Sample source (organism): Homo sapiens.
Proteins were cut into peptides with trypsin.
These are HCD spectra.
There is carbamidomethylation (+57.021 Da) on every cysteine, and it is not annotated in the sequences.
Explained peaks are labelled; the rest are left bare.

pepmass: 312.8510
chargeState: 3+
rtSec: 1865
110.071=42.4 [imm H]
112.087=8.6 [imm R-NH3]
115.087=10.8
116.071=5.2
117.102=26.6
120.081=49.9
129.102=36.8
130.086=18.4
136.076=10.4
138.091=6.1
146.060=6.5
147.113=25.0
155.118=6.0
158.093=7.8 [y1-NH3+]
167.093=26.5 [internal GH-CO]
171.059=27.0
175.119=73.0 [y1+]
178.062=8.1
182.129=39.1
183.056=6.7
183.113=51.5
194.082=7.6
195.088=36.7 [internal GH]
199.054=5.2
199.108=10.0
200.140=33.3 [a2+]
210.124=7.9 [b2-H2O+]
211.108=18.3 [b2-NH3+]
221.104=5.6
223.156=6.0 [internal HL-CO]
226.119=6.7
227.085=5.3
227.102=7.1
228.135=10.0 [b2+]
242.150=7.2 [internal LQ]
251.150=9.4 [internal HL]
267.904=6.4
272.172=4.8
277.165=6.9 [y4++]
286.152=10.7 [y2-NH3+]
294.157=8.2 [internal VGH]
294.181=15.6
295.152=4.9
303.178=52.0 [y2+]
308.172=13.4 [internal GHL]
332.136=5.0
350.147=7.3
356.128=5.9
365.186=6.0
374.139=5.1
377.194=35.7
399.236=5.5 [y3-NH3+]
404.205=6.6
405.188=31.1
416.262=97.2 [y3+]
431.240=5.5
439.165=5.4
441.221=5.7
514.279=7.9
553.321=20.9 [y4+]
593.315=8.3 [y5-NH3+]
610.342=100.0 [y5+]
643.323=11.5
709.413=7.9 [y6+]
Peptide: VQVGHLQR
P(correct): 0.99
Other contenders: none close
Modified residues: none
Elemental formula: C40H69N15O11
Theoretical neutral mass: 935.5301 Da
Mass error: +1.1 ppm
Bonds covered: 6 of 7
From protein: Xin actin-binding repeat-containing protein 1 (XIRP1, Q702N8)
Residues: 397-404
Species: Homo sapiens
Observed mass: 935.531 Da